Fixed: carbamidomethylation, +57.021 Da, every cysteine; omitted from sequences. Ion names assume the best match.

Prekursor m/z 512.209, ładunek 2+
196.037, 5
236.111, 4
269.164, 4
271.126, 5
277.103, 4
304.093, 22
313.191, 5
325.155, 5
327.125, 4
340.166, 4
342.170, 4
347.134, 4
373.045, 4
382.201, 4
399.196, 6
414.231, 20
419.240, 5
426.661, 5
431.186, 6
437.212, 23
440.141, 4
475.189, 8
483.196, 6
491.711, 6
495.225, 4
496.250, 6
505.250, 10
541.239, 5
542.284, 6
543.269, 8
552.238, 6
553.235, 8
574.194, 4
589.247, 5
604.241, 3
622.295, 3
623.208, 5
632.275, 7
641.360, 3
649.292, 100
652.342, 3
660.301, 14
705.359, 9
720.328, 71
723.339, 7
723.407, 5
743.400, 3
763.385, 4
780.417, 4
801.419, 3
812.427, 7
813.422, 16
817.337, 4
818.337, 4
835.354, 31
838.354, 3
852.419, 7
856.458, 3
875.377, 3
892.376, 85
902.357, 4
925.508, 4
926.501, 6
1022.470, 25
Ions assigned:
- 649.292: y5
- 892.376: y8
- 720.328: y6
- 835.354: y7
- 437.212: y3
- 304.093: b3
- 552.238: y4
- 817.337: y7-18
- 818.337: y7-18 M+1
ID: MGDAPDFDR (secure)
Mods: none | Formula: C42H62N12O16S | Calculated monoisotopic mass: 1022.4127 Da | Intensity explained: 51% | Neutral mass: 1022.403 Da | Termini: one end was not made by the enzyme

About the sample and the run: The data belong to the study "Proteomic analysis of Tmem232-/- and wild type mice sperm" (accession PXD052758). This sample is of Mus musculus origin. Sample details: material: sperm from caudal epididymis; time: 8 weeks old; multiplexed genotypes: Tmem232 knockout and wild type. Protease: trypsin. Tandem mass spectra were obtained on timsTOF Pro. Peaks come from MaxQuant's processed lists, in which most multiply charged fragments are given as 1+.